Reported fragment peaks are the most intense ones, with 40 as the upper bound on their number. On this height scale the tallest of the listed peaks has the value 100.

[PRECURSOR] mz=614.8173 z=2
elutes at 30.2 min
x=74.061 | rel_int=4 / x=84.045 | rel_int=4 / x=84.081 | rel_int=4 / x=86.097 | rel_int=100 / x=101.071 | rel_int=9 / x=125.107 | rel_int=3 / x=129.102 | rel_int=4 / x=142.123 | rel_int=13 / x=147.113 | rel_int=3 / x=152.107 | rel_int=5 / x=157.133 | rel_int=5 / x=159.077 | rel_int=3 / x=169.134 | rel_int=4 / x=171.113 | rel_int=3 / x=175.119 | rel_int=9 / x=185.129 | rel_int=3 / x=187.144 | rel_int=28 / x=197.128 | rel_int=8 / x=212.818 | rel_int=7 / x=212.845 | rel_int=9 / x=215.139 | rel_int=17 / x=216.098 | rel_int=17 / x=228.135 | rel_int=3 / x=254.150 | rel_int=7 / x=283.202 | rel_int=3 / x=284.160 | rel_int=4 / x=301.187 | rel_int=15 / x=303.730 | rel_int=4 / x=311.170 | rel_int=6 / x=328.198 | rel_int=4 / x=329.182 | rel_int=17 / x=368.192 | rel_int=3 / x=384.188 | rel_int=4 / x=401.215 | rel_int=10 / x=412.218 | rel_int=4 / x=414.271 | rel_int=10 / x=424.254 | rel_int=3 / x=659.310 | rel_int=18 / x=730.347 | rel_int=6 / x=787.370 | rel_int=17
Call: LTGGLGAGSNPER (almost certain, 99%)
Mods: none
Calculated mass: 1227.6208 Da
Bonds covered: 7 of 12
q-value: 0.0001
From protein: Cell division protein FtsZ (ftsZ, A0A3F3GWZ9)
Observed mass: 1227.620 Da
Order not fixed by the main ion series: L1-T2, G8-N10, P11-E12
Fragment annotation: 74.061 imm T, 84.045 imm E-H2O, 86.097 imm L/I, 159.077 int. TG, 171.113 int. GL, 175.119 y1+, 187.144 a2+, 197.128 b2-H2O+, 215.139 b2+, 216.098 int. TGG, 228.135 int. GGL, 254.150 b3-H2O+, 301.187 a4+, 311.170 b4-H2O+, 329.182 b4+, 384.188 y3-NH3+, 401.215 y3+, 424.254 b5-H2O+, 659.310 y6+, 730.347 y7+, 787.370 y8+

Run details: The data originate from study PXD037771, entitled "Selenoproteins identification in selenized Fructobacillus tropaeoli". The biological source of the sample is Fructobacillus tropaeoli. Sample conditions: strain: CRL 2034; material: cell-free extract; medium: MRSf; time: 24 h growth; extract: size-exclusion chromatography selenium peak fraction, trypsin digest. Protease for the digest: trypsin. Instrument: Q Exactive HF (fragmentation by HCD).